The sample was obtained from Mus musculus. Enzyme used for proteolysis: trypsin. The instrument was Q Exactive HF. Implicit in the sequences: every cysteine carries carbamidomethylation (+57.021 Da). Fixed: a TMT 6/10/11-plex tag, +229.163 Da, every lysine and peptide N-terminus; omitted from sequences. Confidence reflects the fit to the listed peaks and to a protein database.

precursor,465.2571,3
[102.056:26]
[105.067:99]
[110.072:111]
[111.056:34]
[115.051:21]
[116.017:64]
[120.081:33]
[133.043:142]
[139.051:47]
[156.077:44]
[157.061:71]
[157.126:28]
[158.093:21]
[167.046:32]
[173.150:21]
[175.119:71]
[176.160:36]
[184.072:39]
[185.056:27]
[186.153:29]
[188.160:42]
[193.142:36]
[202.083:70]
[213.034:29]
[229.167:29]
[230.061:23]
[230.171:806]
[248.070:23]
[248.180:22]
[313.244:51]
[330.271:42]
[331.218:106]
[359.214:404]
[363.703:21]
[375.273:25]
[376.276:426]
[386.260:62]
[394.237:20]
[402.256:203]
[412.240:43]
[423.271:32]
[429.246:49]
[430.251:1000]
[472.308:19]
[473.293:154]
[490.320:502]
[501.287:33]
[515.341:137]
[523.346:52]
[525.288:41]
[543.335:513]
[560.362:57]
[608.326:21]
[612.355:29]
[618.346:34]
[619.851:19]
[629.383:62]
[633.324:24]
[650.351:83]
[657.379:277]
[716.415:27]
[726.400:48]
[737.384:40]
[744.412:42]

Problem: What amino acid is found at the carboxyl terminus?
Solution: Lysine (K).

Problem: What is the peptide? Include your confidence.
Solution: EALNSCNK - 99%

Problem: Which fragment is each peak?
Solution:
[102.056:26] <E immonium>
[105.067:99] <?>
[110.072:111] <?>
[111.056:34] <?>
[115.051:21] <?>
[116.017:64] <?>
[120.081:33] <?>
[133.043:142] <C(cam) immonium>
[139.051:47] <?>
[156.077:44] <?>
[157.061:71] <?>
[157.126:28] <?>
[158.093:21] <?>
[167.046:32] <?>
[173.150:21] <?>
[175.119:71] <?>
[176.160:36] <?>
[184.072:39] <int(NS-H2O)>
[185.056:27] <?>
[186.153:29] <?>
[188.160:42] <?>
[193.142:36] <?>
[202.083:70] <int(NS)>
[213.034:29] <?>
[229.167:29] <?>
[230.061:23] <int(SC-H2O)>
[230.171:806] <tag ion>
[248.070:23] <int(SC)>
[248.180:22] <?>
[313.244:51] <?>
[330.271:42] <?>
[331.218:106] <a(1)>
[359.214:404] <b(1)>
[363.703:21] <?>
[375.273:25] <?>
[376.276:426] <y(1)>
[386.260:62] <?>
[394.237:20] <?>
[402.256:203] <a(2)>
[412.240:43] <b(2)-H2O>
[423.271:32] <?>
[429.246:49] <?>
[430.251:1000] <b(2)>
[472.308:19] <y(2)-H2O>
[473.293:154] <y(2)-NH3>
[490.320:502] <y(2)>
[501.287:33] <?>
[515.341:137] <a(3)>
[523.346:52] <?>
[525.288:41] <?>
[543.335:513] <b(3)>
[560.362:57] <?>
[608.326:21] <?>
[612.355:29] <?>
[618.346:34] <?>
[619.851:19] <?>
[629.383:62] <a(4)>
[633.324:24] <y(3)-NH3>
[650.351:83] <y(3)>
[657.379:277] <b(4)>
[716.415:27] <a(5)>
[726.400:48] <b(5)-H2O>
[737.384:40] <y(4)>
[744.412:42] <b(5)>

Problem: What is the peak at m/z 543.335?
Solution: Ion: b(3). m/z: 543.335. Corresponds to the first 3 residues (EAL), charge 1+.